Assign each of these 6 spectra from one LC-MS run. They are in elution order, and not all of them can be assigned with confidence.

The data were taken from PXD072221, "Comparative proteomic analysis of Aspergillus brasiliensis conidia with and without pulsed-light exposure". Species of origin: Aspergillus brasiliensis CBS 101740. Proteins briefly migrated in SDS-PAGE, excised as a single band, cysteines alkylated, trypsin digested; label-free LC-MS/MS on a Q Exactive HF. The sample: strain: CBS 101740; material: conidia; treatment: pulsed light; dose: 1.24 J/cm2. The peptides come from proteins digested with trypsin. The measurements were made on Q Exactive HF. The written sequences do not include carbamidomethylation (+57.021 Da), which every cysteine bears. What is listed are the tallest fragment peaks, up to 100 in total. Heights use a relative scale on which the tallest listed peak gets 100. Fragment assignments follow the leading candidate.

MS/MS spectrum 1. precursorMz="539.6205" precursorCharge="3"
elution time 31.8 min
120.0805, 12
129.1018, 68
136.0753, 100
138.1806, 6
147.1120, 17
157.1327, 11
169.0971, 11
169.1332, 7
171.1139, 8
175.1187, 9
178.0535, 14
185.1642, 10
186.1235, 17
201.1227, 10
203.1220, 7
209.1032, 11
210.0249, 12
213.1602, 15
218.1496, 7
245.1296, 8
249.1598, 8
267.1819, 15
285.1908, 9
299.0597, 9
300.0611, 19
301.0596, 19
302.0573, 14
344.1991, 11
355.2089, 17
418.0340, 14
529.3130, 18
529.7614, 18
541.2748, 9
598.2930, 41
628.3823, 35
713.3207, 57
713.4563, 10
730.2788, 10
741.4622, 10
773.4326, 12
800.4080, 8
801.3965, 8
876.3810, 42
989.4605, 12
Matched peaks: y1 +K 147.1120, y2 +A 218.1496, y3 +H 355.2089, y5 +GE 541.2748, y6 +G 598.2930, y7 +D 713.3207, y8 +Y 876.3810, y9 +L 989.4605, b2 +GK 186.1235, b3 +V 285.1908, b5 +LM 529.3130, b6 +V 628.3823, b7 +L 741.4622, y1-H2O 129.1018, y2-NH3 201.1227, b2-NH3 169.0971, b3-H2O 267.1819, VL-CO internal 185.1642, HA internal 209.1032, VL internal 213.1602, LM internal 245.1296, VLM internal 344.1991, imm Y 136.0753
Interpretation: GKVLMVLYDGGEHAK
Conf.: 99%
Other possibilities: none in contention
Formula: C72H117N19O21S
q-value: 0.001
From protein: Formate dehydrogenase (ASPBRDRAFT_132104, A0A1L9UBY3)
Observed mass: 1615.840 Da
Order not fixed by the main ion series: G1-K2, L4-M5, G11-E12

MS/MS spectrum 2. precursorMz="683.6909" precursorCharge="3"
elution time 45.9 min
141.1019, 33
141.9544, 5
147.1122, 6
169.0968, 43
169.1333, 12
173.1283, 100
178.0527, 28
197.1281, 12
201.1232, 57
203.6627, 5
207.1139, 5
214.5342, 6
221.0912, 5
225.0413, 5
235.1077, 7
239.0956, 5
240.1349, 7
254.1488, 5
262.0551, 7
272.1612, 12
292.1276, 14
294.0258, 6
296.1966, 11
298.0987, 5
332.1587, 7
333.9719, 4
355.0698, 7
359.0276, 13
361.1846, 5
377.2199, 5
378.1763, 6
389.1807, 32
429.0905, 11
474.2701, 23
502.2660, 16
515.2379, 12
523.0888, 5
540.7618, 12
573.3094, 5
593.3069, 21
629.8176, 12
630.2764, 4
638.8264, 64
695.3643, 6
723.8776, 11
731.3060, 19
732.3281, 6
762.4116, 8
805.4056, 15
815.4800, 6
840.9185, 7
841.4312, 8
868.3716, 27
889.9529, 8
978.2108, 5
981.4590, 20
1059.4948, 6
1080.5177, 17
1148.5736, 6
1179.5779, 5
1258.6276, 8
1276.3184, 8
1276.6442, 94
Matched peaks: none
Interpretation: no confident match
Observed mass: 2048.051 Da

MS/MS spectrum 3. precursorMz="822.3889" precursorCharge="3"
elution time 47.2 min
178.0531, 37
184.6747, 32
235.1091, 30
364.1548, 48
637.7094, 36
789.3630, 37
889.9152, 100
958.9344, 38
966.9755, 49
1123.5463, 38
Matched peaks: y16++ 889.9152, b2 +AY 235.1091, b3 +E 364.1548
Interpretation: AYEIAHGGGNGVLEDEIEDYRR with an M+2 precursor
Conf.: 55%
Other possibilities: AYEIAHGGGN(deam)GVLEDEIEDYRR with an M+1 precursor 5%
Observed mass: 2464.145 Da (M+2 peak)

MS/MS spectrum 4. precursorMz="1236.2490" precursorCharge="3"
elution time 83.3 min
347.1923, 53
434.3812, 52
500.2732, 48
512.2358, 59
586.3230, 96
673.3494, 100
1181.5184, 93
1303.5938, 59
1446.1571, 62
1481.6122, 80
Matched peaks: y3 +AEK 347.1923, y6 +PAA 586.3230, y7 +S 673.3494, y11 1181.5184, y14 +NAD 1481.6122, b5-H2O 512.2358
Interpretation: TLEDAVNAGVEAGLHFAVAAGNDNADACNYSPAAAEK with an M+3 precursor
Conf.: 35%
Other possibilities: TLEDAVNAGVEAGLHFAVAAGN(deam)DNADACNYSPAAAEK with an M+2 precursor 15%; TLEDAVNAGVEAGLHFAVAAGNDN(deam)ADACNYSPAAAEK with an M+2 precursor 5%
Observed mass: 3705.725 Da (M+3 peak)

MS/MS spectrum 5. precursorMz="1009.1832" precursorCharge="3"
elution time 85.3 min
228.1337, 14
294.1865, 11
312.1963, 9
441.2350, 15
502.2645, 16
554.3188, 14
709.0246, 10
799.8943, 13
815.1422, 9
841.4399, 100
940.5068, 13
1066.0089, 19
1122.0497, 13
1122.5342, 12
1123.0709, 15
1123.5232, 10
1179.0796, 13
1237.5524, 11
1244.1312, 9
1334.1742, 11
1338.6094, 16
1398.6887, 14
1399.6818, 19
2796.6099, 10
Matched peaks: y4 502.2645, y7 +PEL 841.4399, y8 +V 940.5068, y13++ 799.8943, y19++ 1122.0497, b2 +QV 228.1337, PTLE internal 441.2350, PTLEI internal 554.3188
Interpretation: QVPTLEILLSESDFITCHVPELPETR with an M+2 precursor
Conf.: 60%
Other possibilities: none in contention
Observed mass: 3024.528 Da (M+2 peak)

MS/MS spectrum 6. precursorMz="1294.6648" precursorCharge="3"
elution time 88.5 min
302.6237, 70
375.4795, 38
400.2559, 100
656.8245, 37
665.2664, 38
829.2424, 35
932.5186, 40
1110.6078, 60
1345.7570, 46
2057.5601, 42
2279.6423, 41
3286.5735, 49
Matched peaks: y4 400.2559, y17++ 932.5186, y20++ +WAV 1110.6078
Interpretation: LISNDGSEM(ox)EVNELLWAVGRLPEVEDLNLDIPGVK with an M+2 precursor
Conf.: 55%
Other possibilities: none in contention
Observed mass: 3880.973 Da (M+2 peak)